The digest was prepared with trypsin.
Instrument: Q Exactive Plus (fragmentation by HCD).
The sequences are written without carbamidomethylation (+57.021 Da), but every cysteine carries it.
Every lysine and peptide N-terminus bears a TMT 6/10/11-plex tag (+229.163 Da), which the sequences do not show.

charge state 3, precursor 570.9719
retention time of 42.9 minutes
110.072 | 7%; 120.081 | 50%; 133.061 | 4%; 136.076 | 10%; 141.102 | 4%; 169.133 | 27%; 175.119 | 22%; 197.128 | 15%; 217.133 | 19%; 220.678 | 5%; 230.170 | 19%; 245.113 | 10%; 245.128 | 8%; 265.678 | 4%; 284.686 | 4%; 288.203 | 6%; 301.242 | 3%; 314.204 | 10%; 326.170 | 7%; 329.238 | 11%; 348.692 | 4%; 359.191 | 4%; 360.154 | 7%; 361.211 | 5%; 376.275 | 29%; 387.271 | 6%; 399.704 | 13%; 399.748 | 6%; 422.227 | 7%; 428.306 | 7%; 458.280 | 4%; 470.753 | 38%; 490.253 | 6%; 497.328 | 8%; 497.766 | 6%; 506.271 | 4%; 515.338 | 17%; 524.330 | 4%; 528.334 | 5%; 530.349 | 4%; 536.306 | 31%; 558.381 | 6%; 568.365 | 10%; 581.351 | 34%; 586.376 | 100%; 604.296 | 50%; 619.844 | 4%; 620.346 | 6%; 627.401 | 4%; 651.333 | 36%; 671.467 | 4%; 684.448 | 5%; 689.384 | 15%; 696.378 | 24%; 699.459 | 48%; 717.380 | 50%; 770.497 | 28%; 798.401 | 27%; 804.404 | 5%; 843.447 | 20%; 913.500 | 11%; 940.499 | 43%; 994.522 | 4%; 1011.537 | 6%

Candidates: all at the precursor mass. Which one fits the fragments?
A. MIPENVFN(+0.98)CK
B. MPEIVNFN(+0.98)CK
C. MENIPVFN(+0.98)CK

Answer: C, MENIPVFN(+0.98)CK.

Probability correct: 99%
Annotated peaks: imm. F 120.081, cleaved tag 230.170, y3^2+ 326.170, b1 361.211, y1 376.275, y4^2+ 399.704, b2 490.253, y6^2+ 497.766, y2 536.306, b3 604.296, y3 651.333, a4 689.384, b4 717.380, y4 798.401, b6 913.500, y6 994.522